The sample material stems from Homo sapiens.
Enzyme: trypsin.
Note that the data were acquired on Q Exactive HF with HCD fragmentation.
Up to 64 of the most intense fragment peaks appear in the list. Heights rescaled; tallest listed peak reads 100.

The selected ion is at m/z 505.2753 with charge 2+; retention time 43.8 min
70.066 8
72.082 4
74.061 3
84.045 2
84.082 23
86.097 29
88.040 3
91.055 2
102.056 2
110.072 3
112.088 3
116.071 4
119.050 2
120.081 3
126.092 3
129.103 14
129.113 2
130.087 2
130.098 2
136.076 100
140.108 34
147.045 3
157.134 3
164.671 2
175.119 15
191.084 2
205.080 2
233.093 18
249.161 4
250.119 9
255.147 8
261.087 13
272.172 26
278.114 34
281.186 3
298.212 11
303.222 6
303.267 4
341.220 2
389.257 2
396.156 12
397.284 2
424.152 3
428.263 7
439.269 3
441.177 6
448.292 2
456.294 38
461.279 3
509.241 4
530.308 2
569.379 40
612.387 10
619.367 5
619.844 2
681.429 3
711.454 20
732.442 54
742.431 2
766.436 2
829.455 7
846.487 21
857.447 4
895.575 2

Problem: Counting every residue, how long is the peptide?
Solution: A total of 7 residues.

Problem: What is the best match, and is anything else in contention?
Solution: {"YNYLK[Propionyl]PR": "90%"}

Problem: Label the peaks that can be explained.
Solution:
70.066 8 imm. P
72.082 4 none
74.061 3 none
84.045 2 none
84.082 23 none
86.097 29 imm. L/I
88.040 3 none
91.055 2 none
102.056 2 none
110.072 3 none
112.088 3 imm. R-NH3
116.071 4 none
119.050 2 none
120.081 3 none
126.092 3 none
129.103 14 none
129.113 2 imm. R
130.087 2 none
130.098 2 none
136.076 100 imm. Y
140.108 34 none
147.045 3 none
157.134 3 none
164.671 2 none
175.119 15 y1
191.084 2 none
205.080 2 none
233.093 18 none
249.161 4 none
250.119 9 a2
255.147 8 y2-NH3
261.087 13 b2-NH3
272.172 26 y2
278.114 34 b2
281.186 3 none
298.212 11 int(LK[Propionyl])
303.222 6 none
303.267 4 none
341.220 2 none
389.257 2 none
396.156 12 none
397.284 2 none
424.152 3 b3-NH3
428.263 7 none
439.269 3 y3-NH3
441.177 6 b3
448.292 2 none
456.294 38 y3
461.279 3 int(YLK[Propionyl])
509.241 4 none
530.308 2 none
569.379 40 y4
612.387 10 none
619.367 5 none
619.844 2 none
681.429 3 none
711.454 20 none
732.442 54 y5
742.431 2 none
766.436 2 none
829.455 7 y6-NH3
846.487 21 y6
857.447 4 none
895.575 2 none

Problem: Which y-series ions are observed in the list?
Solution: y1, y2, y3, y4, y5 and y6.

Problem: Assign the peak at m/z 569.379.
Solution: The peak at m/z 569.379 is the ion y4, which here means the last 4 residues (LKPR), charge 1+.